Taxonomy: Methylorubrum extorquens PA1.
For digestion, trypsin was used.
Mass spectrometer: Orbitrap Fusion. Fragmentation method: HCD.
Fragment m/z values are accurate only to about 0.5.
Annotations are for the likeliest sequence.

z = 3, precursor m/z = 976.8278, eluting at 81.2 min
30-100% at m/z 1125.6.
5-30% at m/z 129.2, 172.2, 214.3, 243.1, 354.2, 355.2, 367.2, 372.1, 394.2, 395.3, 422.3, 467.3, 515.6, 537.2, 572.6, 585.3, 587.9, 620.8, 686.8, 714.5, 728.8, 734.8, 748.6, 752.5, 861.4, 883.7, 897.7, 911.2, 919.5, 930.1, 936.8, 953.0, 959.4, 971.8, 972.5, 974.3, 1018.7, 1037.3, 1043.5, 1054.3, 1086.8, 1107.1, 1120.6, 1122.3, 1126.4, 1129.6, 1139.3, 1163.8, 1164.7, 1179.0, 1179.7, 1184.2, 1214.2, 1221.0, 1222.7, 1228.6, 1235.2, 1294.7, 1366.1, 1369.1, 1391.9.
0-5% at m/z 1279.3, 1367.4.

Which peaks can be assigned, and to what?
129.2  y1-18
172.2  b2
354.2  b4-18
355.2  b4-17
372.1  b4
467.3  b5-18
585.3  y5
714.5  y12(2+)
748.6  y21(3+)
861.4  y7-18
1037.3  y19(2+)
1043.5  a12
1086.8  y20(2+)
1107.1  b22(2+)
1122.3  y21(2+)
1129.6  y9
1163.8  b23-18(2+)
1179.0  y22(2+)
1221.0  b24(2+)
1222.7  y23(2+)
1228.6  y10
1279.3  y24(2+)
1391.9  b27(2+)

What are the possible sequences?
GNVTLSNAVGTGISDDKAVYSYMPEIVK (99%)

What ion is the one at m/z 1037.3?
Identity of m/z 1037.3: y19(2+) - the last 19 residues (GTGISDDKAVYSYMPEIVK), charge 2+.

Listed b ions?
b2, b4, b22, b24 and b27.